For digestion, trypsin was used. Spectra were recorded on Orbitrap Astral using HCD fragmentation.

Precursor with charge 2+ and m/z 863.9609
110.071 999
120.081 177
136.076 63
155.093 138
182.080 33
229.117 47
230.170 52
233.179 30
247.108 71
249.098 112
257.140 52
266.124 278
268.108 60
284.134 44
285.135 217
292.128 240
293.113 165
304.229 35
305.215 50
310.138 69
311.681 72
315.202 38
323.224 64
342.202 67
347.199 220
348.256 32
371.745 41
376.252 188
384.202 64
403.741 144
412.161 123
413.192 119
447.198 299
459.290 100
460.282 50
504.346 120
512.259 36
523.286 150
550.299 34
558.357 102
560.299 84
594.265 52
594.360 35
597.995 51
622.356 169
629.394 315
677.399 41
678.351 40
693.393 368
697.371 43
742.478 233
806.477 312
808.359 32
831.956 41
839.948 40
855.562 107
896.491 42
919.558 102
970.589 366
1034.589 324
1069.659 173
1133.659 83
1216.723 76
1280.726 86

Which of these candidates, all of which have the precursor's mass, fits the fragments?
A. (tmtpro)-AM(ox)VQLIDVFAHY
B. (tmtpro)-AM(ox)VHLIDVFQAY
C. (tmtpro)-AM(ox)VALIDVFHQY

Answer: C
Totals of matched b and y ions: 4 for A, 4 for B and 14 for C.

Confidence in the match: almost certain
Peak assignments: {"immonium H": 110.071, "immonium F": 120.081, "immonium Y": 136.076, "y1+": 182.080, "internal ID": 229.117, "internal FH-CO": 257.140, "internal HQ": 266.124, "internal FH": 285.135, "y2-H2O+": 292.128, "y2-NH3+": 293.113, "cleaved tag": 305.215, "y2+": 310.138, "internal LID": 342.202, "a1+": 348.256, "b1+": 376.252, "internal VFH": 384.202, "internal FHQ": 413.192, "y3+": 447.198, "b2-CH4SO+": 459.290, "internal VFHQ": 512.259, "b2+": 523.286, "b3-CH4SO+": 558.357, "y4+": 594.265, "a3+": 594.360, "b3+": 622.356, "b4-CH4SO+": 629.394, "b4+": 693.393, "b5-CH4SO+": 742.478, "b5+": 806.477, "y6+": 808.359, "precursor-CH4SO++": 831.956, "b6-CH4SO+": 855.562, "b6+": 919.558, "b7-CH4SO+": 970.589, "b7+": 1034.589, "b8-CH4SO+": 1069.659, "b8+": 1133.659, "b9-CH4SO+": 1216.723, "b9+": 1280.726}